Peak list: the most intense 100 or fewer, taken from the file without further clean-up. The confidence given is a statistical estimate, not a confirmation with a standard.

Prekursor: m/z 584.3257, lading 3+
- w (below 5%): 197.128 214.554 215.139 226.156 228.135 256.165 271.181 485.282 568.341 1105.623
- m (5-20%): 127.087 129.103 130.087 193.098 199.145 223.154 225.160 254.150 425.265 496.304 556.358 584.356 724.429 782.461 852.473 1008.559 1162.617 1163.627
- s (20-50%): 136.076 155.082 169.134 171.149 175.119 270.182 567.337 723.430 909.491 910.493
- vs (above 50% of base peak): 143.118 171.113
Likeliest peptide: AVVVGYGPVGEGVAAHLR (99%)
Modifications: none
Molecular formula: C79H127N23O22
Calculated monoisotopic mass: 1749.9526 Da
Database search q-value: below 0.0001
Neutral mass: 1749.955 Da
Peak labels:
y1: 175.119
y3: 425.265
y4: 496.304
y5: 567.337
y7: 723.430
y8: 852.473
y9: 909.491
y10: 1008.559
y11: 1105.623
y12: 1162.617
b2: 171.113
b3: 270.182
y2-NH3: 271.181
a2: 143.118
internal GP-CO: 127.087
internal GP: 155.082
internal PV-CO: 169.134
internal VV-CO: 171.149
internal PV: 197.128
internal VV: 199.145
internal GVA: 228.135
internal GPV: 254.150
internal VVG: 256.165
imm Y: 136.076
y5 isotope: 568.341
y7 isotope: 724.429
y9 isotope: 910.493
y12 isotope: 1163.627

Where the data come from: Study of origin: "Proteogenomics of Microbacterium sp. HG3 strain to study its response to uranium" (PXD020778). Sample from Microbacterium sp. The sample: strain: HG3. The peptides result from digestion with trypsin. Measured on Q Exactive HF.